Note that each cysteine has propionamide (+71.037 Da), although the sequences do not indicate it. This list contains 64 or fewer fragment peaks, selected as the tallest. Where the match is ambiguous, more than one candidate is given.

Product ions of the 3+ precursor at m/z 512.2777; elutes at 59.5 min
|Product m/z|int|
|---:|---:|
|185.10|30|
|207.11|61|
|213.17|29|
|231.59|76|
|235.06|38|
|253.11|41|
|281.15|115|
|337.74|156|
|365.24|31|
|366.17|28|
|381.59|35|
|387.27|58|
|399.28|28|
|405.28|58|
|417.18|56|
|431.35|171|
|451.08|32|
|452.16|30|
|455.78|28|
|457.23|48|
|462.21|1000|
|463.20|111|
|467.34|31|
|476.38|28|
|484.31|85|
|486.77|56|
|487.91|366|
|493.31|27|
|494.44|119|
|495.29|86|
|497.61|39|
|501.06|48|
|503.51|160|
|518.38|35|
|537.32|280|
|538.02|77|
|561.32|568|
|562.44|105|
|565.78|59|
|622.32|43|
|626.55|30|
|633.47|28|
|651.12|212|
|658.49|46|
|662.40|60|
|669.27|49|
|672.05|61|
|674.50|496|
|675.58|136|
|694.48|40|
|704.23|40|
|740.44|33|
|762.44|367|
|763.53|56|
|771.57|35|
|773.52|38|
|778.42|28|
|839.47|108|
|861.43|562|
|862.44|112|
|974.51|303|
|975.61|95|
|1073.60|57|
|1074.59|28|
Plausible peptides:
- AYGLIDEVIVPAM[Oxidation]K [0.99]
Mods: oxidation on M13
Theoretical neutral mass: 1533.8113 Da
Mass error: +0.0 ppm
Bond coverage: 10 of 13
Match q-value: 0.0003
Order not shown by the fragments: A1-Y2, A12-K14
Peaks accounted for: 207.11 -> a2; 231.59 -> y4++; 235.06 -> b2; 281.15 -> y5++; 337.74 -> y6++; 365.24 -> y3; 405.28 -> b4; 431.35 -> b8++; 462.21 -> y4; 463.20 -> y4 13C; 487.91 -> b9++; 518.38 -> b5; 537.32 -> b10++; 561.32 -> y5; 562.44 -> y5 13C; 565.78 -> y10++; 622.32 -> y11++; 633.47 -> b6; 651.12 -> y12++; 674.50 -> y6; 675.58 -> y6 13C; 762.44 -> b7; 763.53 -> b7 13C; 773.52 -> y7; 861.43 -> b8; 862.44 -> b8 13C; 974.51 -> b9; 975.61 -> b9 13C; 1073.60 -> b10; 1074.59 -> b10 13C

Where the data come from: The sample: run type: fraction series; organism: Methanosaeta and Candidatus Velamenicoccus archaeovorus (enrichment culture); material: cells; medium: methanogenic medium with limonene as carbon source; extract: 10 000 S pellet (10kS cells); fraction: gel slice 10. Enzymatic digestion was performed using trypsin. Instrument: LTQ Orbitrap Velos; fragmentation: CID. Low-resolution MS/MS; allow 0.5 m/z on fragment masses.